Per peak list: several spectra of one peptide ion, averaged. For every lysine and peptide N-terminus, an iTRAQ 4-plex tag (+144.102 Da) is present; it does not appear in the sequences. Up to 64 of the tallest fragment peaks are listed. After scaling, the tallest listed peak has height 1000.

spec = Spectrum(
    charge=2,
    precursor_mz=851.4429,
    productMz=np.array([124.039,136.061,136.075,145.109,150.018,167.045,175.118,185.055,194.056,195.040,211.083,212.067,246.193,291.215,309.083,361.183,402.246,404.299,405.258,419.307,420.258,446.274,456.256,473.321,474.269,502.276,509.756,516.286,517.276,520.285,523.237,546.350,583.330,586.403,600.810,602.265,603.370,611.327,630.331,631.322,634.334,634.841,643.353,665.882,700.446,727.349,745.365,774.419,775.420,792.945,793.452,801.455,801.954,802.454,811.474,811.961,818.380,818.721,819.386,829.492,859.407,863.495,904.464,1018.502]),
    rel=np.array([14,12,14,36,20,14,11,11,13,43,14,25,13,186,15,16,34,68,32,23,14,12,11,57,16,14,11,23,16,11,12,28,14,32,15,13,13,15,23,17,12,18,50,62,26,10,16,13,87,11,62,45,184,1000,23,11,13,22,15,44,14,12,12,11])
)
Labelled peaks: 291.215 = y1 +K | 404.299 = y2 +L | 546.350 = b2 +EK | 603.370 = b3 +G | 775.420 = b5 +GD | 904.464 = b6 +E | 1018.502 = b7 +N | 509.756 = b7^2 | 473.321 = y3-H3PO4 | 586.403 = y4-H3PO4 | 700.446 = y5-H3PO4 | 829.492 = y6-H3PO4 | 665.882 = y10-H3PO4^2 | 600.810 = b9-H3PO4^2 | 802.454 = parent-H3PO4^2 | 502.276 = int(KGGD) | 145.109 = intact tag
Putative IDs:
1. EKGGDENIS[+79.9663]LK - 99%
Elemental formula: C61[13C]9H121N17[15N]3O26P
Calculated monoisotopic mass: 1700.8712 Da
Share of listed intensity explained: 62%
Bond coverage: 7 of 10

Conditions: Derived from Plasmodium falciparum. How were the ions fragmented? By HCD.